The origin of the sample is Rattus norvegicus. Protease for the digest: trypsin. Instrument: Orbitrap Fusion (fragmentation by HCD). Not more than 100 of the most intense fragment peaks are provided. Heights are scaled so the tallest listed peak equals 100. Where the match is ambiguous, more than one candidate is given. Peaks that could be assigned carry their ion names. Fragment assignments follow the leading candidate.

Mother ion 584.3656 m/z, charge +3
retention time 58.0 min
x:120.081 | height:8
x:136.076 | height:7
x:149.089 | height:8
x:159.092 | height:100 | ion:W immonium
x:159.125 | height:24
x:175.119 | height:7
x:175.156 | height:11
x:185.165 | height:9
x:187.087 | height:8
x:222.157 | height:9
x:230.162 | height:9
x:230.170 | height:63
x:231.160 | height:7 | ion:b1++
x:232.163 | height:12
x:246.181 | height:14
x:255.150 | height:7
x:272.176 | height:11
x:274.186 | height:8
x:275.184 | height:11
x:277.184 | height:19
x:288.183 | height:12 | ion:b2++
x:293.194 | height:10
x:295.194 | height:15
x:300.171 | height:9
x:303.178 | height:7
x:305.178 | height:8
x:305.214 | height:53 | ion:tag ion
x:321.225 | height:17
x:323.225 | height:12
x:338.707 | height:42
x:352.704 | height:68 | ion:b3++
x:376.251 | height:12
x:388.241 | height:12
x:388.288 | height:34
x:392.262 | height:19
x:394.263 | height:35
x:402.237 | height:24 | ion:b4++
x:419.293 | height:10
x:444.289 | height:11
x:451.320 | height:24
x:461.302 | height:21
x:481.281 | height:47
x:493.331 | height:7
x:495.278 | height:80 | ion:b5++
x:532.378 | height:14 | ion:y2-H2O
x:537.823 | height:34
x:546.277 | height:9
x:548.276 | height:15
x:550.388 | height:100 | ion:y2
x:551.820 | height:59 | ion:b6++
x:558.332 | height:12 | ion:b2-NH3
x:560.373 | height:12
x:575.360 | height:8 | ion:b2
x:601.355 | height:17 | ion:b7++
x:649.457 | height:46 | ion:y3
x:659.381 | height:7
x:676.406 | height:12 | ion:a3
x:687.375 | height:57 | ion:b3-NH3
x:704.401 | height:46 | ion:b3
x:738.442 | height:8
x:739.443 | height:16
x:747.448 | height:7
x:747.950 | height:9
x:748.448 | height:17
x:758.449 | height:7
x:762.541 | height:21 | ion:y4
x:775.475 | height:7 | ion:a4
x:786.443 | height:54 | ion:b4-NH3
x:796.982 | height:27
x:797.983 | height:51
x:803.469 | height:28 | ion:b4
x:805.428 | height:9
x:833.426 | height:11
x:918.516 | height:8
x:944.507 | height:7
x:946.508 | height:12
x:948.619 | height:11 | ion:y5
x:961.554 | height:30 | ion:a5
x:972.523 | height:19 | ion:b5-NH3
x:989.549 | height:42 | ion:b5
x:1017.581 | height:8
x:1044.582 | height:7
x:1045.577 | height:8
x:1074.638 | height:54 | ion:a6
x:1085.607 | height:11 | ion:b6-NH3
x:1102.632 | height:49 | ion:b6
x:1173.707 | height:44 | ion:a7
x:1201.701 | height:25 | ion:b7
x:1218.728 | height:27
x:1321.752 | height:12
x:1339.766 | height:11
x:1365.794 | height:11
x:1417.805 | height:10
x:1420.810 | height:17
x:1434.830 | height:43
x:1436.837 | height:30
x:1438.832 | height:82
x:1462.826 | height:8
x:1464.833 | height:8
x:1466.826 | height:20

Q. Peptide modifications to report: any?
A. Yes, the peptide is modified: a TMTpro tag on the N-terminus and a TMTpro tag on K8.

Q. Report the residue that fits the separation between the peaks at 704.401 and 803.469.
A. A gap of 99.068 fits valine (V), residue mass 99.068.

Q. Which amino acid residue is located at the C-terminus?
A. Valine (V)

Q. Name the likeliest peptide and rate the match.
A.
#1 [TMTpro]-RNEVWLVK[TMTpro]V (prob. 0.99)

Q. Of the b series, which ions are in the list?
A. b1, b2, b3, b4, b5, b6 and b7.